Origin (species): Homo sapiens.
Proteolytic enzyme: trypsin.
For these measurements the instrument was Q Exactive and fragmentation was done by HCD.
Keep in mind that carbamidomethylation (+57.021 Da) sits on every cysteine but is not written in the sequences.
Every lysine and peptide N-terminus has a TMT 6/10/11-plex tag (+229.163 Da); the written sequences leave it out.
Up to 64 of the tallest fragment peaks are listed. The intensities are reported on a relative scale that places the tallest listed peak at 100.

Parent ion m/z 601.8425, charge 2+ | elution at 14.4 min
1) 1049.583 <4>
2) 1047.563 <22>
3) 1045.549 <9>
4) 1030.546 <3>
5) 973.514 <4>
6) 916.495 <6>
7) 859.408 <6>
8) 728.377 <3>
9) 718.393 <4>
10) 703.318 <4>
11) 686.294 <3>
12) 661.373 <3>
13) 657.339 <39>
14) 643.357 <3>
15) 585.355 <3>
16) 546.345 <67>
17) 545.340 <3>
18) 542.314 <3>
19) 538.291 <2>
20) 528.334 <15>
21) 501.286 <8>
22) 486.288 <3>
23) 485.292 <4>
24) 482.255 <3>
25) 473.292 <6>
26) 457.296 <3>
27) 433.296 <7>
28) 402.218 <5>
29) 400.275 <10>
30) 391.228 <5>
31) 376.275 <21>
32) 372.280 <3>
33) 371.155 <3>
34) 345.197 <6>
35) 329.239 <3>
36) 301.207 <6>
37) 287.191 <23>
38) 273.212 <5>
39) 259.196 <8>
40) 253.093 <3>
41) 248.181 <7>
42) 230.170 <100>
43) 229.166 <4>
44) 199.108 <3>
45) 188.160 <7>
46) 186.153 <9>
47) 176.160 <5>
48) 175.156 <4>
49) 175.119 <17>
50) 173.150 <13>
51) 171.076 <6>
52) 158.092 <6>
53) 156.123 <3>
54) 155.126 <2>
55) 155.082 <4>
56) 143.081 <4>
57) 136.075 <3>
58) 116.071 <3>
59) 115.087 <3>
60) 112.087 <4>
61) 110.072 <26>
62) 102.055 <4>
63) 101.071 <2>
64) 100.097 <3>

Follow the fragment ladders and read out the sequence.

Neutral mass 1201.670 Da (precursor m/z 601.8425, 2+).

From a start of water plus a proton (19.018), the y ions read from the C-terminal end:
y1 376.275: +357.257 = K(+229.16)
y2 433.296: +57.021 = G
y3 546.345: +113.049 = P(+15.99)
y4 661.373: +115.028 = D
y5 718.393: +57.020 = G
y7 916.495: +198.102 = possibly P + T
Mass difference, last y ion to MH+: 286.18 = G with the terminal +229.16

b ladder, read from the N-terminal end, beginning with a proton (1.007):
b1 287.191: +286.184 = G with the terminal +229.16
b3 485.292: +198.101 = possibly P + T
b4 542.314: +57.022 = G
b5 657.339: +115.025 = D
Going from the last b ion to the whole peptide (MH+ minus water): 527.33 = a stretch of undetermined residues

Reading, N- to C-terminus: G<198.101>GDP(ox)GK (unresolved stretches are given as masses).

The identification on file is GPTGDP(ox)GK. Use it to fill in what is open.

The gap of 198.101 is PT, calculated 198.100.
Its calculated mass is 1201.671 Da, and the precursor gives 1201.670.

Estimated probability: 90%
Marked peaks:
  230.170 cleaved tag
  259.196 a1
  287.191 b1
  371.155 internal-PTGD
  376.275 y1
  433.296 y2
  457.296 a3
  485.292 b3
  528.334 y3-18
  542.314 b4
  546.345 y3
  643.357 y4-18
  657.339 b5
  661.373 y4
  718.393 y5
  916.495 y7